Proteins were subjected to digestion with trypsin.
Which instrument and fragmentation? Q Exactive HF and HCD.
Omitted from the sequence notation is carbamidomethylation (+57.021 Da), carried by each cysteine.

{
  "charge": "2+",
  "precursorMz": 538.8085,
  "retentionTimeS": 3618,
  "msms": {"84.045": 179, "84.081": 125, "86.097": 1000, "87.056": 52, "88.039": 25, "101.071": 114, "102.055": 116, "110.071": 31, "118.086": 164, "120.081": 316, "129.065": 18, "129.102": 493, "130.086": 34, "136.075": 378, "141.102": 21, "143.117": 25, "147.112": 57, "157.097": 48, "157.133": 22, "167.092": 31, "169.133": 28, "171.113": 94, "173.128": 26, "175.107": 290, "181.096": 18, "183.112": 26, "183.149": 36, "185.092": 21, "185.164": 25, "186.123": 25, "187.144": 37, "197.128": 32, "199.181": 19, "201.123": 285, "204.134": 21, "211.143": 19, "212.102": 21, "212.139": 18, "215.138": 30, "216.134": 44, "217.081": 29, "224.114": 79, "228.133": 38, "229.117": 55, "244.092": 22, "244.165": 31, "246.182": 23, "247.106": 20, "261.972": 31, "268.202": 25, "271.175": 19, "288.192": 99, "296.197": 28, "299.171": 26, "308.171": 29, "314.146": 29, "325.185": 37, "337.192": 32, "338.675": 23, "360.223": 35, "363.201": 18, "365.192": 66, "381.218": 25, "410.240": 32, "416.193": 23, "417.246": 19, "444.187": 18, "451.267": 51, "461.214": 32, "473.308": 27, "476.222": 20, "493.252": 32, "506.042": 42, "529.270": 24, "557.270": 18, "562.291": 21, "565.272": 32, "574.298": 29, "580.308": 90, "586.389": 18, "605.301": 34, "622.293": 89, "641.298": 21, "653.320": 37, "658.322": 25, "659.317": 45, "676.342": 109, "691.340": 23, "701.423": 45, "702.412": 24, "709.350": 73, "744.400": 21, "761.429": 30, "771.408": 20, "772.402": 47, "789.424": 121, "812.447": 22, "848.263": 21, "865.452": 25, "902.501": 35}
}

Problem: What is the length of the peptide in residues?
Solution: It has 11 residues.

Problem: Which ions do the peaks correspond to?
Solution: 118.086: y1, 175.107: y2, 288.192: y3, 216.134: b2, 363.201: b3, 605.301: b6, 676.342: b7, 338.675: b7 2+, 789.424: b8, 902.501: b9, 157.097: y2-H2O, 658.322: b7-H2O, 659.317: b7-NH3, 771.408: b8-H2O, 772.402: b8-NH3, 761.429: a8, 299.171: NAI internal, 314.146: GANA internal, 84.081: K-NH3 immonium, 86.097: L/I immonium, 87.056: N immonium, 120.081: F immonium

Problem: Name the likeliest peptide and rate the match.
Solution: SKFGANAILGV, high

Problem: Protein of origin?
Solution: Gamma-enolase (ENO2, P09104), residues 104 to 114 (not unique: other genes encoding it, 2).

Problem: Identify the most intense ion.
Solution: That's L/I immonium at m/z 86.097, in other words the immonium ion of leucine or isoleucine.